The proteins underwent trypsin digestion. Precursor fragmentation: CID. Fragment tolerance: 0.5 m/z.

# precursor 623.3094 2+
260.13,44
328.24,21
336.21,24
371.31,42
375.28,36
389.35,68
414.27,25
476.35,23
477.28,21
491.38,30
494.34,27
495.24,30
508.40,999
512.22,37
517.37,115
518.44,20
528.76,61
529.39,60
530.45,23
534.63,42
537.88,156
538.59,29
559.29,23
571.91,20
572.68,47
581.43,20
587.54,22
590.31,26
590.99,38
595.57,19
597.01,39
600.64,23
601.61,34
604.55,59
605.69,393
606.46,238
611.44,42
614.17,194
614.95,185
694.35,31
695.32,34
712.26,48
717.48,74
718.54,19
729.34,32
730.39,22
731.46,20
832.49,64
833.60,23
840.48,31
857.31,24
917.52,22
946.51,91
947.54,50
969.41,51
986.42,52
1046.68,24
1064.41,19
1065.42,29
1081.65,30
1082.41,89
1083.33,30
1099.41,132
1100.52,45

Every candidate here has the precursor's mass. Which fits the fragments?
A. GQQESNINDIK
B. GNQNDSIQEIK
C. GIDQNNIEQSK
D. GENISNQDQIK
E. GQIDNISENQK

Answer: B

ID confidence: near certain
Labelled peaks:
y2	260.13
y3-H2O	371.31
y3	389.35
b4	414.27
b5-NH3	512.22
y4	517.37
y4 iso1	518.44
b5	529.39
b5 iso1	530.45
y9(2+)	537.88
precursor-H2O(2+)	614.17
b7-NH3	712.26
y6	717.48
y6 iso1	718.54
b7	729.34
y7	832.49
y7 iso1	833.60
b8-NH3	840.48
b8	857.31
y8	946.51
y8 iso1	947.54
b9-NH3	969.41
b9	986.42
b10-H2O	1081.65
b10-NH3	1082.41
b10-NH3 iso1	1083.33
b10	1099.41
b10 iso1	1100.52